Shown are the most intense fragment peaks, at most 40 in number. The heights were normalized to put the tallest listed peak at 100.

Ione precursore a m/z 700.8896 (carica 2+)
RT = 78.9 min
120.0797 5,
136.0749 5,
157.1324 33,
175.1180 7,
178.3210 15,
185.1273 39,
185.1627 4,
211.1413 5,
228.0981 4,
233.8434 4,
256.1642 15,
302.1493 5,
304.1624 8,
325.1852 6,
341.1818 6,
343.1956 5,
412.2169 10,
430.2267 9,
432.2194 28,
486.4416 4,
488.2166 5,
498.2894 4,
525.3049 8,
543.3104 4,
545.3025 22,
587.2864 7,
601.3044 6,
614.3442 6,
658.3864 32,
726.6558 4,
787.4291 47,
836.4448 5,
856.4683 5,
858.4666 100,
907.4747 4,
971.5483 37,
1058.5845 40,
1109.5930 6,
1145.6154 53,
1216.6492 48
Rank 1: ALASSLAELIQER, secure
Mods: none
Error: -1.7 ppm
Intensity explained: 85%
Observed mass: 1399.765 Da
Order taken from the database: A1-L2
Fragment matches: y_1 (175.1180), y_2 (304.1624), y_3 (432.2194), y_4 (545.3025), y_5 (658.3864), y_6 (787.4291), y_7 (858.4666), y_8 (971.5483), y_9 (1058.5845), y_10 (1145.6154), y_11 (1216.6492), b_2 (185.1273), b_3 (256.1642), b_4 (343.1956), b_5 (430.2267), b_6 (543.3104), b_7 (614.3442), b_9 (856.4683), b_4-H2O (325.1852), b_5-H2O (412.2169), b_6-H2O (525.3049), a_2 (157.1324)

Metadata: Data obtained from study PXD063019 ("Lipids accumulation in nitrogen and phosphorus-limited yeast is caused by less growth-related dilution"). The study's record names Yarrowia lipolytica and Rhodotorula toruloides. The sample: strain: IFO0880; material: cells; method: label-free data-dependent acquisition, Orbitrap Fusion Lumos. Enzyme: trypsin. The data were collected using HCD fragmentation.